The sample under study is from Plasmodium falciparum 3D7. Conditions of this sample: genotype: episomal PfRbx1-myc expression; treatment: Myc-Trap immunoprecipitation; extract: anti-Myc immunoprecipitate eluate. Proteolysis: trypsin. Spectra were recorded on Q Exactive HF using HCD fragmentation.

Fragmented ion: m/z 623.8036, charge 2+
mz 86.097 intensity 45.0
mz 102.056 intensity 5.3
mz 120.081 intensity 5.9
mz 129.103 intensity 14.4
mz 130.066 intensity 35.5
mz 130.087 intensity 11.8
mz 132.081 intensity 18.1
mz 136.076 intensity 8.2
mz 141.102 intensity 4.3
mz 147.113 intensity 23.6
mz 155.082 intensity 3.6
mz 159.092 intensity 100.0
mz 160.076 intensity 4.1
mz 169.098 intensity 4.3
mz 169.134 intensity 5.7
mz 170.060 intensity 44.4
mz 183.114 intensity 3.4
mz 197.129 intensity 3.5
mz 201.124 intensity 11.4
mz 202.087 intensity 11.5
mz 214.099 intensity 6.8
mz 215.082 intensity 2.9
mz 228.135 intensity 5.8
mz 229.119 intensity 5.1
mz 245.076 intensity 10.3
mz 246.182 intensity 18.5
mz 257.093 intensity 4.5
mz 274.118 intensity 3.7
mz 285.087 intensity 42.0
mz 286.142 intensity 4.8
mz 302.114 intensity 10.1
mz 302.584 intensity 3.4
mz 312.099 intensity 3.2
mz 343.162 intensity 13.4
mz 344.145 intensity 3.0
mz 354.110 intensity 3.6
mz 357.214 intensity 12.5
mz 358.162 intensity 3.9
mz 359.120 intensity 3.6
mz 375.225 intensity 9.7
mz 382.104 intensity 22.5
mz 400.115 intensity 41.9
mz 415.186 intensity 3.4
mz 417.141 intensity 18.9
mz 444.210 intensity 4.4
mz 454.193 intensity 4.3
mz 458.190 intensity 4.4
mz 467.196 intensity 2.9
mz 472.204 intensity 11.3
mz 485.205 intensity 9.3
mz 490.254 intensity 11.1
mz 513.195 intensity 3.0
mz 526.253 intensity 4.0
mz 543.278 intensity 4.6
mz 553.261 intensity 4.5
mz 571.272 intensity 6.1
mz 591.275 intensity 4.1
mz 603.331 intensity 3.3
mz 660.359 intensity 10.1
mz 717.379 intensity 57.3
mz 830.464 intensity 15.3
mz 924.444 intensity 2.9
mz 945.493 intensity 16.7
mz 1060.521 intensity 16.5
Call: WDDIGGLDEVK
Confidence: confident, 99%
Calculated monoisotopic mass: 1245.5877 Da
Mass error: +3.9 ppm
Backbone bonds with an ion: 10 of 10
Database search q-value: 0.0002
Protein: Cell division cycle protein 48 homologue, putative (PF3D7_0619400, C6KT34)
Taxon: Plasmodium falciparum
Order not fixed by the main ion series: none
Peak annotations: 86.097 (imm. L/I), 102.056 (imm. E), 129.103 (y1-H2O), 130.087 (y1-NH3), 147.113 (y1), 159.092 (imm. W), 201.124 (internal DI-CO), 228.135 (internal IGG), 229.119 (internal DI), 245.076 (internal DE), 246.182 (y2), 274.118 (a2), 286.142 (internal DIG), 302.114 (b2), 343.162 (internal DIGG), 344.145 (internal DDI), 357.214 (y3-H2O), 358.162 (internal LDE), 375.225 (y3), 415.186 (internal GLDE), 417.141 (b3), 490.254 (y4), 603.331 (y5), 660.359 (y6), 717.379 (y7), 830.464 (y8), 945.493 (y9), 1060.521 (y10)